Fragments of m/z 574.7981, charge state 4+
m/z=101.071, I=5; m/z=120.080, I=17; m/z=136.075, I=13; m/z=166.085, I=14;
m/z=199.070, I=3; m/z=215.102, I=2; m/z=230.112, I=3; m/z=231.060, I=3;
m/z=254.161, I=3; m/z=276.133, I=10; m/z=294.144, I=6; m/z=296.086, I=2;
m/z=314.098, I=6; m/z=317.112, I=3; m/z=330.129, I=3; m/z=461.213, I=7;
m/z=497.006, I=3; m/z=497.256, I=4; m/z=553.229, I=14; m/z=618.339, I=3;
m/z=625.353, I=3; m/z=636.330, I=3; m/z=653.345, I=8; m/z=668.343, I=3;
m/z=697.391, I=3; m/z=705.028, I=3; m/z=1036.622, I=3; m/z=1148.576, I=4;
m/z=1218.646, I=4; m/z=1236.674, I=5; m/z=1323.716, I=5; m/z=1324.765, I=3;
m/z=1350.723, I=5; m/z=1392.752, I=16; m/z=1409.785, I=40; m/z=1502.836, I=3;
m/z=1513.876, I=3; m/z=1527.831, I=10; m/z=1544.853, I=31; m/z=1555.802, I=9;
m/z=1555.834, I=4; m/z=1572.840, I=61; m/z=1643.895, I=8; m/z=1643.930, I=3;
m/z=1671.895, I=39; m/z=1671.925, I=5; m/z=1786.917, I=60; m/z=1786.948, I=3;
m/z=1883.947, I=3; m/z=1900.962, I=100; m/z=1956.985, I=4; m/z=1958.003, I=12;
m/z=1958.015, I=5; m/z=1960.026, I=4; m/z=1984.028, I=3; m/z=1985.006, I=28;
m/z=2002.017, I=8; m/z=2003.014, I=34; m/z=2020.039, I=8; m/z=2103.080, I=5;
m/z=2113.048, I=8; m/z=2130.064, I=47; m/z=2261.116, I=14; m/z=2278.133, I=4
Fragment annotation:
- y1, 166.085
- y2, 294.144
- y17++++, 497.256
- b2, 254.161
- b6, 653.345
- b13, 1409.785
- b14, 1572.840
- b15, 1671.895
- b16, 1786.948
- b18, 2003.014
- b18+++, 668.343
- y2-H2O, 276.133
- b6-NH3, 636.330
- b11-NH3, 1236.674
- b11-H2O++, 618.339
- b13-NH3, 1392.752
- b14-NH3, 1555.802
- b17-H2O, 1883.947
- b18-H2O, 1985.006
- b19-H2O, 2113.048
- a6, 625.353
- a14, 1544.853
- a15, 1643.930
- precursor++, 1148.576
- internal-VD, 215.102
- internal-TQ, 230.112
- internal-DD, 231.060
- internal-VDD, 330.129
- immonium Q, 101.071
- immonium F, 120.080
- immonium Y, 136.075
Suggested sequence: RPGRGEPRFISVGYVDDTQF [high, 90%]
Mods: none
Elemental formula: C102H154N30O31
Precursor error: +10.3 ppm
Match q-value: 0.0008
Precursor neutral mass: 2295.163 Da
Order not fixed by the main ion series: R1-P2, R4-E6, P7-G13, D17-T18

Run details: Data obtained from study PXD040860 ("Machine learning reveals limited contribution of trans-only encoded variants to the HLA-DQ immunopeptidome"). Source organism: Homo sapiens. The samples were not digested with a protease. Source instrument: TripleTOF 5600.